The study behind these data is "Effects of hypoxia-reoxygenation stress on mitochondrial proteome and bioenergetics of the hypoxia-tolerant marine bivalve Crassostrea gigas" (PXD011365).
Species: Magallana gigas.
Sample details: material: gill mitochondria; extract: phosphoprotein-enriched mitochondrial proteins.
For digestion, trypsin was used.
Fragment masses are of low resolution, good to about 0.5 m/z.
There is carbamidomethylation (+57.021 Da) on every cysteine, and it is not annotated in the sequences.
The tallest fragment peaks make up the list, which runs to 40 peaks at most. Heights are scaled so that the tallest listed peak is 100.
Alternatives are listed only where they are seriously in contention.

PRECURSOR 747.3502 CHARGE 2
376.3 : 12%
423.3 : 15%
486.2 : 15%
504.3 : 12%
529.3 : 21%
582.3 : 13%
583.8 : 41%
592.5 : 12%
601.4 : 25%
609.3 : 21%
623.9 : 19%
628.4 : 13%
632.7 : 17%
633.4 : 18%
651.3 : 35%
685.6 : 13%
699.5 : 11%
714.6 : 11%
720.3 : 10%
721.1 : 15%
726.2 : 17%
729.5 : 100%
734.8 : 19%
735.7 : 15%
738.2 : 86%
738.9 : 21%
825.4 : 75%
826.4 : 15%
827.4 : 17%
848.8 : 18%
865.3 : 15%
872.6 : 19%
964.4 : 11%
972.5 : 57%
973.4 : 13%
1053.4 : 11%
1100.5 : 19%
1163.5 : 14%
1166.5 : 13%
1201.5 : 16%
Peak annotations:
423.3: y(3)
601.4: y(9)^2+
609.3: y(4)
651.3: b(5)-H2O
738.2: prec-H2O^2+
825.4: y(6)
826.4: y(6) isotope
972.5: y(7)
973.4: y(7) isotope
1053.4: b(8)-H2O
1100.5: y(8)
1201.5: y(9)
Top candidate: EYTQFSEWYLK
Probability: 99%
Precursor error: -1.1 ppm; Matched intensity: 42%; Cleavages seen: 6 of 10